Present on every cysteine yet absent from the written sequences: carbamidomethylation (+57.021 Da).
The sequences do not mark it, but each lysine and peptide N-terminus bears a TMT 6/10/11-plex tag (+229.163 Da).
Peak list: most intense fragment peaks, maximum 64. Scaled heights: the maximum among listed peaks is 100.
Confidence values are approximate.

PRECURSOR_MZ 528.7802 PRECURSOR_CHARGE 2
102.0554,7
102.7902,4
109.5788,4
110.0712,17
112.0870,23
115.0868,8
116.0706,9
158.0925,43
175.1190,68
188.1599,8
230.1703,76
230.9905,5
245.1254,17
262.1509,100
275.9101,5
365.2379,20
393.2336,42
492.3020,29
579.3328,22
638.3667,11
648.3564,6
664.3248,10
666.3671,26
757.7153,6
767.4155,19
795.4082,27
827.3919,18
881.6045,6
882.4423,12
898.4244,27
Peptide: YVSSESR
How sure: near certain
Not ruled out: none found
Mods: only the fixed ones | Formula: C42[13C]4H74N11[15N]O16 | Theoretical neutral mass: 1055.5450 Da | Cleavages seen: 6 of 6 | Observed mass: 1055.546 Da
Fragment ions: 262.1509 = y2; 230.1703 = intact tag; 175.1190 = y1; 158.0925 = y1-NH3; 393.2336 = b1; 492.3020 = b2; 795.4082 = b5; 666.3671 = b4; 112.0870 = imm. R-NH3; 579.3328 = b3; 365.2379 = a1; 767.4155 = a5; 245.1254 = y2-NH3; 882.4423 = b6; 638.3667 = a4; 664.3248 = y6; 102.0554 = imm. E; 648.3564 = b4-H2O

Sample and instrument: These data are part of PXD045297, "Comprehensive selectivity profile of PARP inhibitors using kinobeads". The biological source of the sample is Homo sapiens. Recorded for this sample: material: lysate mix of HEK293, K-562, HepG2 cells and placenta; method: kinobeads pull-down, TMT labelled. Digestion protease: trypsin.